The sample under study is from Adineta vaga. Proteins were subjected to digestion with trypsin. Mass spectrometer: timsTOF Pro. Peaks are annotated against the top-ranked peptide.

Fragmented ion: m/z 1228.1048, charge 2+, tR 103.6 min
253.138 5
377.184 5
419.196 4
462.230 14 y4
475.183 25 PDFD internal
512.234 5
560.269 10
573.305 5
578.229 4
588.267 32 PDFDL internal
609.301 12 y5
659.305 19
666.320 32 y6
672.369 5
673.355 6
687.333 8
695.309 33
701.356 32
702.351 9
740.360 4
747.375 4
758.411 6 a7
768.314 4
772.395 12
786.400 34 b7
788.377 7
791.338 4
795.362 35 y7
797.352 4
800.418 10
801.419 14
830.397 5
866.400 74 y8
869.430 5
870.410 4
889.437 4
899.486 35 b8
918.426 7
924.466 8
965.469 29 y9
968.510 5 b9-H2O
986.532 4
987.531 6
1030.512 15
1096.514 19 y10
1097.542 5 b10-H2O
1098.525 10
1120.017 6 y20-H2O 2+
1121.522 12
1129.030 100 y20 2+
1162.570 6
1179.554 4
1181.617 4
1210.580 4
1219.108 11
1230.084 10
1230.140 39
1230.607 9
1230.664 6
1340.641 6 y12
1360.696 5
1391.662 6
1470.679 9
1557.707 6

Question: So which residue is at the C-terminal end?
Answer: The residue is arginine (R).

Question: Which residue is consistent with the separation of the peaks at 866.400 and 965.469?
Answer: The gap comes to 99.069. The residue that fits is valine (V), residue mass 99.068.

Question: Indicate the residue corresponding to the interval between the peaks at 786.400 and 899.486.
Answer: Gap 113.086: leucine or isoleucine (L/I), residue mass 113.084.

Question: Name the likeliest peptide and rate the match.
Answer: VVPDFDLISEIMMVAEGFTDAR
Chance of being right: 99%

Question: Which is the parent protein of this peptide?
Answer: Dynein beta chain, ciliary (EDS130_LOCUS5098, A0A813T3S5, Adineta ricciae), residues 2014 to 2035 (shared; other genes: 8).

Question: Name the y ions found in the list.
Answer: y4, y5, y6, y7, y8, y9, y10, y12 and y20.

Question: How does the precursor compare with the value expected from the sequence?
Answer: Calculated m/z: 1228.0978; error: +5.7 ppm.

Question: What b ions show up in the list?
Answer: b7 and b8.